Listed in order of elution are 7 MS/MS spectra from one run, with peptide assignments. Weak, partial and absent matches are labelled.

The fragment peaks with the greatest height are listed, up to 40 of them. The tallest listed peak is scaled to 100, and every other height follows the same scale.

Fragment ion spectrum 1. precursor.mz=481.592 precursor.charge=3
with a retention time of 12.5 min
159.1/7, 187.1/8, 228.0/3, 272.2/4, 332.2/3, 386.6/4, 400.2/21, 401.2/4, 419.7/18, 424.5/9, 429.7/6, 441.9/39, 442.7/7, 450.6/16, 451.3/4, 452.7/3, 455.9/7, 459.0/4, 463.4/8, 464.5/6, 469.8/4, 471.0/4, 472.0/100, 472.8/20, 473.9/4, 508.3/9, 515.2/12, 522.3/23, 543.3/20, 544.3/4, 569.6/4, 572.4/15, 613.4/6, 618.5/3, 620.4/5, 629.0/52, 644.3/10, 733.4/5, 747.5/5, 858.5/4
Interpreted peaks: {"y4": 400.2, "y5": 515.2, "y6": 644.3, "y7^2+": 386.6, "y8^2+": 450.6, "y9^2+": 508.3, "y10^2+": 572.4, "y11^2+": 629.0, "y11^3+": 419.7, "b2": 187.1, "b5": 543.3, "b9^2+": 522.3, "y8-H2O^2+": 441.9, "a2": 159.1, "y4 isotope": 401.2, "b5 isotope": 544.3}
Rank 1: SVLKDQKEN(+0.98)GAPR (prob. 98%)

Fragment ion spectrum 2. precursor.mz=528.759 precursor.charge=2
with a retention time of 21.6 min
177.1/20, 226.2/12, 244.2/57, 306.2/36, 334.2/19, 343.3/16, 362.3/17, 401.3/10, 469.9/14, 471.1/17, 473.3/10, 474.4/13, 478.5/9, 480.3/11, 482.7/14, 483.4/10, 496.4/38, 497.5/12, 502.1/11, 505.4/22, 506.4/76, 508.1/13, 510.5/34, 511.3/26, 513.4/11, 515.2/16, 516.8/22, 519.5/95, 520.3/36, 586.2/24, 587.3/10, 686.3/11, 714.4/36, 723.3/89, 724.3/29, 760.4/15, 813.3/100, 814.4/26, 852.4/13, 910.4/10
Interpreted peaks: {"y2": 244.2, "y3": 343.3, "y5": 586.2, "y6": 723.3, "y6^2+": 362.3, "y7": 852.4, "b2": 334.2, "b3": 471.1, "b5": 714.4, "b6": 813.3, "b7": 910.4, "y2-H2O": 226.2, "a1": 177.1, "a2": 306.2, "a5": 686.3, "p-H2O^2+": 519.5, "y5 isotope": 587.3, "y6 isotope": 724.3, "b6 isotope": 814.4}
Rank 1: (+57.02)-FEHNEVPK (prob. 85%)

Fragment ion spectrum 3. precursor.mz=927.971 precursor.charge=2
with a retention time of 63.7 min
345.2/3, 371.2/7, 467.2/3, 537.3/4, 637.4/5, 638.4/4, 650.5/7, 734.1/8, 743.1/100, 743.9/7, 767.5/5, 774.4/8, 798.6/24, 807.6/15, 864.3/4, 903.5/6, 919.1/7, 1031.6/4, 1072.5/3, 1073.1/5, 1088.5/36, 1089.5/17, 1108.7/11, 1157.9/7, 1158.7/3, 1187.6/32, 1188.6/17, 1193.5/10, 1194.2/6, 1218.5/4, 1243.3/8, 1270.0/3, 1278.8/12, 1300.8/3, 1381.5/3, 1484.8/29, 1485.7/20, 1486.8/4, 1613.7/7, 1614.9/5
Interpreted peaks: {"y3": 345.2, "y5": 637.4, "y6": 774.4, "y7": 903.5, "y8": 1031.6, "y9": 1088.5, "y10": 1187.6, "y11": 1300.8, "y13": 1484.8, "y13^2+": 743.1, "y14": 1613.7, "y14^2+": 807.6, "b3": 371.2, "b7": 767.5, "b11": 1218.5, "y13-H2O^2+": 734.1, "y14-H2O^2+": 798.6, "b5-H2O": 537.3, "b6-H2O": 650.5, "p-H2O^2+": 919.1, "y9 isotope": 1089.5, "y10 isotope": 1188.6, "y13 isotope": 1485.7, "y14 isotope": 1614.9}
Rank 1: (+57.02)-ALEPSIVGQEHYEVAR (prob. 85%)

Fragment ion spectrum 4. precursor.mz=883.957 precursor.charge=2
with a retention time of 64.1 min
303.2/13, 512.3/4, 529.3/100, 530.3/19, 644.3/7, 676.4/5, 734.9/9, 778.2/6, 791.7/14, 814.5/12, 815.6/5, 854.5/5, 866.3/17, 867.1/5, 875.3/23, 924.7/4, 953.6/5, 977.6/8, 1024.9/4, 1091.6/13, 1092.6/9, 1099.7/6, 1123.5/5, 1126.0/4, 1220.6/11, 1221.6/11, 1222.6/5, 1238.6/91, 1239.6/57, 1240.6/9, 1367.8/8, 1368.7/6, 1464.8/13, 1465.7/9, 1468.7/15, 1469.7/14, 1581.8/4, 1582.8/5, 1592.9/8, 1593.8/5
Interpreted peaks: {"y2": 303.2, "y4": 529.3, "y5": 644.3, "y7": 814.5, "y8": 977.6, "y9": 1091.6, "y10": 1220.6, "y11": 1367.8, "y12": 1468.7, "y12^2+": 734.9, "y13": 1581.8, "y13^2+": 791.7, "b5": 676.4, "b7": 953.6, "b9": 1123.5, "b10": 1238.6, "b12": 1464.8, "b13": 1592.9, "y4-NH3": 512.3, "y7 isotope": 815.6, "y9 isotope": 1092.6, "b10 isotope": 1239.6, "y11 isotope": 1368.7, "b12 isotope": 1465.7, "y12 isotope": 1469.7, "b13 isotope": 1593.8}
Rank 1: (+57.02)-KLTFENYGLDPEKR (prob. 70%); or K(+57.02)LTFENYGLDPEKR (prob. 15%)

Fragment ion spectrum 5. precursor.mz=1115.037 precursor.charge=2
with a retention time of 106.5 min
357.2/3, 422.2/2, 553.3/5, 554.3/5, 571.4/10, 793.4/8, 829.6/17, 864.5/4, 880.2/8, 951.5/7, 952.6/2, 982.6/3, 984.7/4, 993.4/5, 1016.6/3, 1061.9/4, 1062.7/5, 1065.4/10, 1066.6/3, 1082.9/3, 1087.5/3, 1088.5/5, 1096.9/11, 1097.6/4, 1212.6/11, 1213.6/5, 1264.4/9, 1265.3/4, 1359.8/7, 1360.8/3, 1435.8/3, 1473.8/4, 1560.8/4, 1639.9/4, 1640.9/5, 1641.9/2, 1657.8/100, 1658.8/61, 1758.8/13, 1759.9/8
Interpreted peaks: {"y7": 793.4, "y8": 864.5, "y9": 951.5, "y10": 1065.4, "y11": 1212.6, "y12": 1359.8, "y13": 1473.8, "y14": 1560.8, "y15": 1657.8, "y15^2+": 829.6, "y16": 1758.8, "y16^2+": 880.2, "y18^2+": 993.4, "b3": 357.2, "b5": 571.4, "b9": 1016.6, "b13": 1435.8, "y15-H2O": 1639.9, "y15-NH3": 1640.9, "y18-H2O^2+": 984.7, "b5-H2O": 553.3, "y9 isotope": 952.6, "y10 isotope": 1066.6, "y11 isotope": 1213.6, "y12 isotope": 1360.8, "y15-NH3 isotope": 1641.9, "y15 isotope": 1658.8, "y16 isotope": 1759.9}
Rank 1: IENLTPSNFFNSASEDTITK as its M+1 isotope (prob. 99%)

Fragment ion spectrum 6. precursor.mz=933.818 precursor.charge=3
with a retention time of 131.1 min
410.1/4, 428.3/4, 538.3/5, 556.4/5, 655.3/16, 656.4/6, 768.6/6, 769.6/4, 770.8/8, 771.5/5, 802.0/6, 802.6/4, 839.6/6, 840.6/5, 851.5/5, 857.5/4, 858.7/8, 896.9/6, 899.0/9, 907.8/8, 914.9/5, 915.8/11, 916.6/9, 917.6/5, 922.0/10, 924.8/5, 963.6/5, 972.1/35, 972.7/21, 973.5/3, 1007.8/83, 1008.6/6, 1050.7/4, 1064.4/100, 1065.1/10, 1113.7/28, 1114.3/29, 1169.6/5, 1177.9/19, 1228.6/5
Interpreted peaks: {"y15^2+": 802.0, "y16^2+": 858.7, "y19^2+": 972.1, "y20^2+": 1007.8, "y21^2+": 1064.4, "y22^2+": 1113.7, "y23^2+": 1177.9, "b8": 857.5, "b4-H2O": 428.3, "b6-H2O": 655.3, "b8-H2O": 839.6, "b6-H2O isotope": 656.4}
Rank 1: ETNTQVIAGGLINTIDEVNEAVKN(+0.98)GAK (prob. 60%); or ETNTQVIAGGLINTIDEVN(+0.98)EAVKNGAK (prob. 10%); or ETNTQVIAGGLIN(+0.98)TIDEVNEAVKNGAK (prob. 5%)

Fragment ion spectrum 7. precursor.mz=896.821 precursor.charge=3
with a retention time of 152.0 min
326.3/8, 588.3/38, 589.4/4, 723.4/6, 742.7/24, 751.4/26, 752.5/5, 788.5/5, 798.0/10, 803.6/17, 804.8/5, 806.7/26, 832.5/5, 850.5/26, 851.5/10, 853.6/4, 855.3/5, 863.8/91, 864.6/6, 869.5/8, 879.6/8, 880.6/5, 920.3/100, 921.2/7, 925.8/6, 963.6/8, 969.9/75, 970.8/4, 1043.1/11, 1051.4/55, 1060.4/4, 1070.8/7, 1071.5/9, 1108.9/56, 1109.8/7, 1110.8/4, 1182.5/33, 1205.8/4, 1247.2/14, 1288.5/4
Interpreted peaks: {"y7": 869.5, "y12^2+": 742.7, "y13^2+": 806.7, "y14^2+": 863.8, "y15^2+": 920.3, "y16^2+": 969.9, "y17^2+": 1051.4, "y18^2+": 1108.9, "y19^2+": 1182.5, "y19^3+": 788.5, "b3": 326.3, "b5": 588.3, "b6": 751.4, "b7": 850.5, "b8": 963.6, "b10": 1205.8, "b7-H2O": 832.5, "a6": 723.4, "b5 isotope": 589.4, "b6 isotope": 752.5, "b7 isotope": 851.5}
Rank 1: (+26.02)-IGEFDYVLNQPLYQLIEQVKPR (prob. 40%)

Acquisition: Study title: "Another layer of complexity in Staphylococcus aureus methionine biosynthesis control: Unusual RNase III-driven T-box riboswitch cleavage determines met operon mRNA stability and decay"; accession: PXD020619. Material from Staphylococcus aureus subsp. aureus str. Newman was analysed. The study examines how a T-box riboswitch and RNase III/RNase J-mediated RNA decay control the methionine biosynthesis operon metICFE-mdh in Staphylococcus aureus. For proteomics, bacteria grown in chemically defined medium without methionine were given methionine and sampled over time, both for label-free protein quantification and for protein half-life determination by a SILAC-style heavy/light arginine and lysine medium switch. Experimental condition: strain: Newman; material: cells; medium: chemically defined medium without methionine; treatment: methionine addition after methionine deprivation; dose: 10 mM methionine; time: 240 min after methionine addition; method: Orbitrap Elite, label-free. Protein cleavage by trypsin. Fragmentation was done with CID. Low-resolution MS/MS; allow 0.5 m/z on fragment masses.